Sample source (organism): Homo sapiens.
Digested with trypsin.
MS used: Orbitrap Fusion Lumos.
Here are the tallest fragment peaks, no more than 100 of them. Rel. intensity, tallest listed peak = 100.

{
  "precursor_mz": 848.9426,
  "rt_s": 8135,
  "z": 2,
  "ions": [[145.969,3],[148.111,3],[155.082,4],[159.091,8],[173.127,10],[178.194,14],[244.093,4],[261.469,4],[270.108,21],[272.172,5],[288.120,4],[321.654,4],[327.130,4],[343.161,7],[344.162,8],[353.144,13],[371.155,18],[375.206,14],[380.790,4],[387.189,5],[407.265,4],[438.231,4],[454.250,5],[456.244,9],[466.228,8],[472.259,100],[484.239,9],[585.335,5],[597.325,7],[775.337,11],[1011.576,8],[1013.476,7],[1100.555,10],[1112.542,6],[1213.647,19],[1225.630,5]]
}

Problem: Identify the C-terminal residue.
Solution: Lysine, written K.

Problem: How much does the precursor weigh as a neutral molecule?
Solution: With 1.00728 as the proton mass, (m/z − 1.00728) × 2 = 1695.871 Da.

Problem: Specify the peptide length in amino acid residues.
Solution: A total of 16 residues.

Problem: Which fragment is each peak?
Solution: 155.082 b2, 270.108 b3, 288.120 internal ETG, 343.161 a4, 353.144 b4-H2O, 371.155 b4, 375.206 y3, 387.189 internal GDTI, 407.265 internal VIPP, 454.250 y4-H2O, 456.244 a5, 466.228 b5-H2O, 472.259 y4, 484.239 b5, 585.335 y5, 597.325 b6, 1013.476 b10, 1100.555 y10, 1112.542 b11, 1213.647 y11, 1225.630 b12

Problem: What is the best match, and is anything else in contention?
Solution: PGDTILETGEVIPPMK (near certain)

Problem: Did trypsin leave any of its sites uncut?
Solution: No site was missed.